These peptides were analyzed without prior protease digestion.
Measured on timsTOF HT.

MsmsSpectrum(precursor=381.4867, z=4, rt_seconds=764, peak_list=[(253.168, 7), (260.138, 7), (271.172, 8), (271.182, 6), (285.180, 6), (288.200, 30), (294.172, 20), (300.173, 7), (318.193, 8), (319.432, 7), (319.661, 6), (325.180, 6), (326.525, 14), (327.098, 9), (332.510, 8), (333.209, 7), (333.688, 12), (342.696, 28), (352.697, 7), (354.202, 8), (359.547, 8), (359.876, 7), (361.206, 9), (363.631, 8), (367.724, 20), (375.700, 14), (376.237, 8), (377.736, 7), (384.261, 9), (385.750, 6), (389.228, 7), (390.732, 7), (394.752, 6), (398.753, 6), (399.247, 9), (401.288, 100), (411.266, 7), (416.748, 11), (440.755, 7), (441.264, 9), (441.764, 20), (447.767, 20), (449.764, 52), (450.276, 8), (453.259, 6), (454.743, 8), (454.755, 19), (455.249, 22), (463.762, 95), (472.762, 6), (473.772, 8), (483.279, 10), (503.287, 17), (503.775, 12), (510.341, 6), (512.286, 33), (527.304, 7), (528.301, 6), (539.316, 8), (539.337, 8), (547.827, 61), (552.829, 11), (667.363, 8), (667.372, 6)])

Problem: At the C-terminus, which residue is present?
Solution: R, that is, arginine.

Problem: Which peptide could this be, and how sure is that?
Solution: ENRKRIEPVLIR [99%]

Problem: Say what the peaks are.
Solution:
271.172	y2-NH3
288.200	y2
333.688	b5-H2O 2+
342.696	b5 2+
384.261	y3-NH3
390.732	b6-NH3 2+
399.247	b6 2+
401.288	y3
411.266	y7-H2O 2+
450.276	b11 3+
454.755	b7-H2O 2+
455.249	b7-NH3 2+
463.762	b7 2+
503.287	b8-H2O 2+
503.775	b8-NH3 2+
512.286	b8 2+
667.363	b5-NH3

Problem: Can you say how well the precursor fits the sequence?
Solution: A theoretical m/z of 381.4849 puts the error at +4.8 ppm.

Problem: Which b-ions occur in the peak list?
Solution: b5, b6, b7, b8 and b11.

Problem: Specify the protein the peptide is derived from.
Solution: Serine protease inhibitor Kazal-type 1 (Spink1, P09036), residues 64 to 75.

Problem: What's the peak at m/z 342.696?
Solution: At m/z 342.696: b5 2+, corresponding to the first 5 residues (ENRKR), charge 2+.